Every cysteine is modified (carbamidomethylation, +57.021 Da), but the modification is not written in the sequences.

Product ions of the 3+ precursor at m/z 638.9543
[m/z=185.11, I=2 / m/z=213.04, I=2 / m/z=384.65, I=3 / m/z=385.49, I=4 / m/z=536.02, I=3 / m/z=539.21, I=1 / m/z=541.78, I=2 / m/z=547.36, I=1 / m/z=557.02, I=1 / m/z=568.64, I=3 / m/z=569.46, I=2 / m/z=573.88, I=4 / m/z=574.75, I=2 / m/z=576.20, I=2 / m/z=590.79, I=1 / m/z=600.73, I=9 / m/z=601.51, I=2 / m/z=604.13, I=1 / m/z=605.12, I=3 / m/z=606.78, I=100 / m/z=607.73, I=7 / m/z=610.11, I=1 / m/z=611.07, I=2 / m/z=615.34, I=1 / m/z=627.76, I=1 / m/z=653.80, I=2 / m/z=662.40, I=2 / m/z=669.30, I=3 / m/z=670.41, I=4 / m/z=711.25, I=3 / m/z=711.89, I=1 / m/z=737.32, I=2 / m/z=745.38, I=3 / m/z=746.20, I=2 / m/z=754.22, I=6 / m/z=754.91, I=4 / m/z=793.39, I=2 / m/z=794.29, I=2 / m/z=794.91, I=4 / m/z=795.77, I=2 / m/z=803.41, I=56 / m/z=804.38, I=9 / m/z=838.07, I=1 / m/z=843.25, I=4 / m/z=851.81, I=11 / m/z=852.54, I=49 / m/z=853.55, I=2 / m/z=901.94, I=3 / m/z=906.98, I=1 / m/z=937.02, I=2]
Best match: LVDS(ph)DGS(ph)LAEVPKEAPK
Match confidence: 99%
PTMs: phosphorylation on S4 and phosphorylation on S7
Precursor error: -0.7 ppm
Share of listed intensity explained: 35%
Cleavages seen: 2 of 16
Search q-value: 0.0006
Protein: Metalloreductase STEAP3 (Steap3, Q8CI59)
Location: 14-30
Species: Mus musculus
Neutral mass: 1913.841 Da
Annotated peaks: [(213.04, "b2"), (606.78, "prec-H3PO4³⁺"), (669.30, "y6"), (745.38, "y14-H3PO4²⁺"), (851.81, "y15²⁺")]

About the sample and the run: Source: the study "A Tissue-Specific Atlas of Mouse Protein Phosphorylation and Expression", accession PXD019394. The sample was obtained from Mus musculus. Conditions of this sample: run type: fraction series; material: testis; extract: phosphopeptides, SCX-IMAC enrichment; fraction: 5. Digestion was done with trypsin. For these measurements the instrument was LTQ Orbitrap and fragmentation was done by CID. Low-resolution MS/MS; allow 0.5 m/z on fragment masses.